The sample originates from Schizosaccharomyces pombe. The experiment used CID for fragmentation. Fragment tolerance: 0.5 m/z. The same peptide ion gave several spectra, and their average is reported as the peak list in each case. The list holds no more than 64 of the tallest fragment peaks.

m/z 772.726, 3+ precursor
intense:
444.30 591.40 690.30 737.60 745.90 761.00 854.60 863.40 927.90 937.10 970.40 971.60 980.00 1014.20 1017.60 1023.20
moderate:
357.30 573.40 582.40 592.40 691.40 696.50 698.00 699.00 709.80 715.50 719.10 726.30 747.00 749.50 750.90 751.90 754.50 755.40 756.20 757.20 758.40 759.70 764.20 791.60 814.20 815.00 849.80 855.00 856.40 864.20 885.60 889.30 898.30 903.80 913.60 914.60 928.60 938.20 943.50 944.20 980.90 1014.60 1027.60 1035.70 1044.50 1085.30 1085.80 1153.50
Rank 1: GDVSYEFELLKDETVFSPLK, probability 0.99
Modified residues: none
Elemental formula: C107H162N22O35
Monoisotopic mass: 2315.1573 Da
Matched intensity: 38%
Cleavages seen: 12 of 19
Source protein: Dilute domain-containing protein SPAC25B8.08 (SPAC25B8.08, Q9UTB0)
Taxon: Schizosaccharomyces pombe
Order not fixed by the main ion series: G1-D2, E6-L10, D12-E13, P18-L19
Fragment matches: 357.30 (y3), 444.30 (y4), 573.40 (y5-H2O or y10-H2O²⁺), 582.40 (y10²⁺), 591.40 (y5), 592.40 (y5 iso1), 690.30 (y6), 691.40 (y6 iso1), 715.50 (y18³⁺), 791.60 (y7), 814.20 (b14²⁺), 863.40 (b15²⁺), 898.30 (y15²⁺), 937.10 (b16²⁺), 980.00 (y16²⁺), 1023.20 (y17²⁺), 1035.70 (y9), 1085.80 (b19²⁺), 1153.50 (b10)